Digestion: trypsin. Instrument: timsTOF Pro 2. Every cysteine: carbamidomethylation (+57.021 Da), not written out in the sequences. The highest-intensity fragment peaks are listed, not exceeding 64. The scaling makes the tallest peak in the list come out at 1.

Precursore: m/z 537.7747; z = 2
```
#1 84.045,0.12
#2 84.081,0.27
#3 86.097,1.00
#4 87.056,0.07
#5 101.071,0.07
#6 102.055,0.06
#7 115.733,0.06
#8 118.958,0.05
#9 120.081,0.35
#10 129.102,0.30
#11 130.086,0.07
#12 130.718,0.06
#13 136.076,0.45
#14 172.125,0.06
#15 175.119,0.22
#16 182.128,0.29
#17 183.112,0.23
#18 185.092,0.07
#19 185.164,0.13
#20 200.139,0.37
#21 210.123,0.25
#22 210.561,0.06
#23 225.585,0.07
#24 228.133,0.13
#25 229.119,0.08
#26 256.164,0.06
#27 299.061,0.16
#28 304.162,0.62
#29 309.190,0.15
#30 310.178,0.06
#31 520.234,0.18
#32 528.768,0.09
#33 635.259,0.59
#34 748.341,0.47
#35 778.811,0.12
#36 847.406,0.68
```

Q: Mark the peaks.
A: 175.12 y1 +R | 304.16 y2 +E | 520.23 y4 +TD | 635.26 y5 +D | 748.34 y6 +I | 847.41 y7 +V | 228.13 b2 +QV | 210.12 b2-H2O | 309.19 b3-H2O | 310.18 b3-NH3 | 101.07 a1 | 200.14 a2 | 528.77 prec-H2O(2+) | 229.12 internal-ID | 84.05 imm(E-H2O) | 86.10 imm(L/I) | 102.06 imm(E)

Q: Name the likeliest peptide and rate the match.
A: QVVIDTDER
Conf.: 0.99

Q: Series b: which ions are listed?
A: b2.